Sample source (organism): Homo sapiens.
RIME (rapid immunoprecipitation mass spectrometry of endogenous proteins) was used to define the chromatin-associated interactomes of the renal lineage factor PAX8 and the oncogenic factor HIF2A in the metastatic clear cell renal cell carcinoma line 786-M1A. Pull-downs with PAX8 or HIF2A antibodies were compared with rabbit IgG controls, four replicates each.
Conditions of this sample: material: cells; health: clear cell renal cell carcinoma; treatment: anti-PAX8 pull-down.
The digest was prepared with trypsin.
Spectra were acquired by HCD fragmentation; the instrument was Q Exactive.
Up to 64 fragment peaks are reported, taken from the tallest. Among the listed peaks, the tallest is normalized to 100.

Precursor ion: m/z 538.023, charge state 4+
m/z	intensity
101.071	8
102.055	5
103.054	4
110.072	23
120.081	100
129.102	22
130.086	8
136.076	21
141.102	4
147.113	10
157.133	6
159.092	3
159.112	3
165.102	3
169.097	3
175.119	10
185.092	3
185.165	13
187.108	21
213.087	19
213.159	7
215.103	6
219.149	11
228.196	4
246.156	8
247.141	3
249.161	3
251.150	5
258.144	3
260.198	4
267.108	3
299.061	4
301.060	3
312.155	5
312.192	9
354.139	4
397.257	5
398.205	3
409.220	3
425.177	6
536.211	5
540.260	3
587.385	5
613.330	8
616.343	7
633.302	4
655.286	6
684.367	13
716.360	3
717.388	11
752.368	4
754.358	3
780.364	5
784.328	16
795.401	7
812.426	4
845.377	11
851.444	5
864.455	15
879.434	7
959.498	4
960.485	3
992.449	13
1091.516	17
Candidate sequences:
  VFERPSYPDVFQASEHIK (very strong, 99%)
Molecular formula: C99H145N25O29; Intensity explained: 64%; Cleavages seen: 10 of 17; Precursor neutral mass: 2148.063 Da
Assignments: 120.081: F immonium, 110.072: H immonium, 129.102: y1-H2O, 136.076: Y immonium, 187.108: int DV-CO, 213.087: int PD, 1091.516: b9, 684.367: y6, 219.149: a2, 147.113: y1, 101.071: Q immonium, 130.086: y1-NH3, 613.330: y5, 795.401: y7-NH3, 879.434: b7, 215.103: int DV, 425.177: int ASEH, 102.055: E immonium, 397.257: y3, 312.155: int PDV, 251.150: int HI, 851.444: a7, 959.498: y8, 812.426: y7, 354.139: int SEH, 752.368: y13-NH3++, 260.198: y2, 247.141: b2, 398.205: y7-NH3++, 185.092: int PS, 267.108: int EH